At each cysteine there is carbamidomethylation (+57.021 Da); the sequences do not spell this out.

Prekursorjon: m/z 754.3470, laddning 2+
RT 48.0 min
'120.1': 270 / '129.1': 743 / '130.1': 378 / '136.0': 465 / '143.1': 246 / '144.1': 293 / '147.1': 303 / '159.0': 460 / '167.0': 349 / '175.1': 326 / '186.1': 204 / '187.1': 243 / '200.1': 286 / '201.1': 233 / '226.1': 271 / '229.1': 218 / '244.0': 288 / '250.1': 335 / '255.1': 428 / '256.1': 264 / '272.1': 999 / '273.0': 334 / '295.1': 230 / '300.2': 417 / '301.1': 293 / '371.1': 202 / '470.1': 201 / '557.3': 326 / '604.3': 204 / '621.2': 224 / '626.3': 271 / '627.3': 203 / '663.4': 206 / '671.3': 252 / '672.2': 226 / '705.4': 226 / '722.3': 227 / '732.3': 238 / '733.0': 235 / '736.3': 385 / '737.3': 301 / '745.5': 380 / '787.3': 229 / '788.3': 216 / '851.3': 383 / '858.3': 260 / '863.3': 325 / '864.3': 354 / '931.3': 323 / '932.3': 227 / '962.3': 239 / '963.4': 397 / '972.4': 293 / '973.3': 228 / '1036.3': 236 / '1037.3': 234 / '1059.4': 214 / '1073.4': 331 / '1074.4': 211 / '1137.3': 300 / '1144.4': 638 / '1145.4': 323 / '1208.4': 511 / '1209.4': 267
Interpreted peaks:
- y1, 175.1
- y5, 621.2
- y6, 736.3
- y7, 851.3
- y9, 1036.3
- y10, 1137.3
- y11, 1208.4
- b2, 300.2
- b3, 371.1
- y5-17, 604.3
- b10-18, 1073.4
- a2, 272.1
- precursor-18^2, 745.5
- y11+i, 1209.4
Candidate: WLATNADDGM(+15.99)IER (prob. 0.99)
PTMs: oxidation on M10
Theoretical neutral mass: 1506.6773 Da
Precursor error: +1.4 ppm
Explained intensity: 26%
Bond coverage: 7 of 12
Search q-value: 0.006
Source protein: Uncharacterized protein (A0A913YAQ1)
Position in protein: 384-396
Protein's organism: Exaiptasia diaphana

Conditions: The sample was obtained from Exaiptasia diaphana. Sample details: material: host tissue fraction (symbionts removed). Cleavage enzyme: trypsin. Instrument: Orbitrap Fusion Lumos, HCD. Fragment masses are of low resolution, good to about 0.5 m/z.